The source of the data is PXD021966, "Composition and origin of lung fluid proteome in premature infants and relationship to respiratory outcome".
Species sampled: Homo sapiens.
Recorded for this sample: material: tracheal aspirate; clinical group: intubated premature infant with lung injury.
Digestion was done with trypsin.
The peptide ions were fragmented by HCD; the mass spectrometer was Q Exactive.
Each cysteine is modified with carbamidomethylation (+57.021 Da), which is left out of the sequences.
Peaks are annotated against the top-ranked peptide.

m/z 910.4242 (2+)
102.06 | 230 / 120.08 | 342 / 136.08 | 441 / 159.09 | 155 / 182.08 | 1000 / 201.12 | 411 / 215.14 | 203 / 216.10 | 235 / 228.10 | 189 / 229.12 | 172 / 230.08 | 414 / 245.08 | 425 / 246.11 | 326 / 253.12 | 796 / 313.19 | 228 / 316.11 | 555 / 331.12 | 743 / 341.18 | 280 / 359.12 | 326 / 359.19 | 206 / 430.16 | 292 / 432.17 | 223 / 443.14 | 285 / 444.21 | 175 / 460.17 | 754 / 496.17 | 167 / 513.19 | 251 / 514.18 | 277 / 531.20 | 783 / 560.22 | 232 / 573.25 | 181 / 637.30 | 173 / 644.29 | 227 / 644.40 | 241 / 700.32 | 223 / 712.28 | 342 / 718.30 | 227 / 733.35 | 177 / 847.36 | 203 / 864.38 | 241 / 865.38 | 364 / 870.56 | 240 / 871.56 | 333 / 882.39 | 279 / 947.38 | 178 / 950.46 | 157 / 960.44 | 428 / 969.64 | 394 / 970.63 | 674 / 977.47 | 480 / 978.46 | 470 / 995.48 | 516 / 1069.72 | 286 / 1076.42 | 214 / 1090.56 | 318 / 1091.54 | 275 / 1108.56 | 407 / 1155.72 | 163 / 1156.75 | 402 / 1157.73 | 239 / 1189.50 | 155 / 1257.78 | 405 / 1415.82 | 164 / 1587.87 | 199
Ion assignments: 102.06 [imm(E)]; 120.08 [imm(F)]; 136.08 [imm(Y)]; 182.08 [y1]; 228.10 [b3-18]; 246.11 [b3]; 253.12 [y2]; 316.11 [int(DEA)]; 331.12 [int(TND)]; 341.18 [b4-18]; 359.12 [int(NDE)]; 359.19 [b4]; 430.16 [int(NDEA)]; 444.21 [int(ITND)]; 460.17 [int(TNDE)]; 712.28 [y6]; 718.30 [b7-17]; 864.38 [b8-18]; 865.38 [b8-17]; 882.39 [b8]; 977.47 [b9-18]; 978.46 [b9-17]; 995.48 [b9]; 1090.56 [b10-18]; 1091.54 [b10-17]; 1108.56 [b10]
Sequences that fit:
  SGTIFDNFLITNDEAY (prob. 90%)
Theoretical neutral mass: 1818.8312 Da; Error: +1.4 ppm; Matched intensity: 50%; Backbone bonds with an ion: 7 of 15; Specificity: one end was not made by the enzyme